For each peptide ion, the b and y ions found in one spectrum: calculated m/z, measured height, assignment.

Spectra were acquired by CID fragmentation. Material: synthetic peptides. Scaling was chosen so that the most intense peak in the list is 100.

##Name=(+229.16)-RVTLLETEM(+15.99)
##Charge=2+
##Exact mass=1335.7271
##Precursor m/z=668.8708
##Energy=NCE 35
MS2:
586.387(100) [b3],
471.303(50) [b6++],
941.598(23) [b6],
812.556(17) [b5],
521.827(16) [b7++],
1171.688(16) [b8],
406.781(9) [b5++],
699.471(8) [b4],
396.144(6) [y3],
1042.646(6) [b7],
386.271(5) [b1],
525.186(3) [y4],
852.402(3) [y7],
295.096(2) [y2],
485.340(2) [b2],
751.354(2) [y6]
$$$$

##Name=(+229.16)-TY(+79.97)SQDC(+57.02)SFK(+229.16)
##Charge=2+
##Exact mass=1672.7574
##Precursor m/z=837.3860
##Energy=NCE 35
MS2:
789.338(100) [b4],
770.407(67) [y4],
904.365(60) [b5],
376.276(22) [y1],
610.376(11) [y3],
523.344(10) [y2],
885.434(10) [y5],
1100.524(8) [y7],
1298.496(5) [b8],
1343.554(5) [y8],
331.218(4) [b1],
574.248(4) [b2],
661.280(4) [b3],
672.281(4) [y8++],
1013.492(4) [y6],
1064.396(4) [b6],
1151.428(2) [b7]
$$$$

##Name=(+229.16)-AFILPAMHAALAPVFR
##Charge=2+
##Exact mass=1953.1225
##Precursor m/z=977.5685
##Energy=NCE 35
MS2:
1280.693(100) [y12],
674.444(46) [b4],
561.360(44) [b3],
448.276(30) [b2],
1393.777(26) [y13],
844.504(9) [y8],
1506.861(9) [y14],
842.534(8) [b6],
301.207(7) [b1],
1436.828(7) [b12],
1653.930(7) [y15],
518.309(6) [y4],
626.857(6) [b10++],
773.467(5) [y7],
1112.603(5) [y10],
589.346(4) [y5],
1110.633(4) [b8],
1181.670(4) [b9],
1183.641(4) [y11],
1365.791(4) [b11],
591.339(3) [b9++],
683.399(3) [b11++],
702.430(3) [y6],
718.918(3) [b12++],
1252.707(3) [b10],
555.820(2) [b8++],
640.850(2) [y12++],
981.563(2) [y9],
421.256(1) [y3],
771.497(1) [b5],
827.469(1) [y15++],
1780.018(1) [b15]
$$$$

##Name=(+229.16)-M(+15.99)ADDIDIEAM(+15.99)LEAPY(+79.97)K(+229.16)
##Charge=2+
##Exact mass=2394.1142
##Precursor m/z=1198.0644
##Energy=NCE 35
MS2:
1148.534(100) [b8],
716.358(85) [y3],
787.395(57) [y4],
1679.771(39) [b13],
906.408(30) [b6],
1608.733(26) [b12],
1489.721(24) [y10],
1019.492(17) [b7],
678.297(16) [b4],
1029.522(15) [y6],
1247.594(15) [y8],
563.270(13) [b3],
1717.832(13) [y12],
1832.859(13) [y13],
376.276(9) [y1],
1219.571(9) [b9],
1366.607(9) [b10],
791.381(8) [b5],
1479.691(8) [b11],
1376.637(7) [y9],
1604.748(7) [y11],
1176.557(6) [y7],
619.305(3) [y2],
916.438(3) [y5],
377.206(2) [b1],
448.243(1) [b2],
1947.886(1) [y14]
$$$$

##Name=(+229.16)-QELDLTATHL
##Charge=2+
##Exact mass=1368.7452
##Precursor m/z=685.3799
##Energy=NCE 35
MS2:
1101.599(100) [b8],
715.382(78) [b4],
619.833(72) [b9++],
655.377(42) [y6],
1000.551(41) [b7],
269.161(36) [y2],
828.466(29) [b5],
929.514(28) [b6],
542.293(23) [y5],
370.208(17) [y3],
487.271(10) [b2],
441.246(9) [y4],
600.355(9) [b3],
883.488(7) [y8],
358.229(4) [b1],
442.248(3) [y8++],
770.404(3) [y7],
1012.531(3) [y9],
506.769(1) [y9++]
$$$$

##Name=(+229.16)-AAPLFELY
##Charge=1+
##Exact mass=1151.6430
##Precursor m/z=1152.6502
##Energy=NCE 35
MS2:
858.492(100) [b6],
971.576(56) [b7],
372.244(41) [b2],
729.450(38) [b5],
582.381(33) [b4],
781.413(13) [y6],
469.297(8) [b3],
852.450(8) [y7]
$$$$

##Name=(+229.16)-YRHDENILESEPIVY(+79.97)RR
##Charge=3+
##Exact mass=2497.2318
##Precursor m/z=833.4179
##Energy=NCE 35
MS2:
801.421(100) [b4],
808.399(5) [b11++],
883.455(5) [y6],
784.895(4) [y12++],
700.362(3) [b9++],
786.402(3) [y5],
401.214(2) [b4++],
635.841(2) [b8++],
743.878(2) [b10++],
442.231(1) [y6++],
522.757(1) [b6++],
579.299(1) [b7++]
$$$$

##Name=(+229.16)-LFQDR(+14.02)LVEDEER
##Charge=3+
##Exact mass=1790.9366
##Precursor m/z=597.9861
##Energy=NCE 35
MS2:
680.377(100) [b9++],
744.898(95) [b10++],
530.275(93) [y8++],
809.420(61) [b11++],
733.408(57) [b4],
304.162(53) [y2],
433.204(36) [y3],
622.864(25) [b8++],
725.352(16) [y11++],
445.217(12) [y7++],
452.266(11) [b5++],
903.525(11) [b5],
548.231(10) [y4],
558.342(10) [b7++],
776.342(10) [y6],
343.254(9) [b1],
490.323(9) [b2],
618.381(9) [b3],
677.274(9) [y5],
889.426(8) [y7],
175.119(7) [y1],
508.808(4) [b6++],
651.818(2) [y10++],
587.789(1) [y9++]
$$$$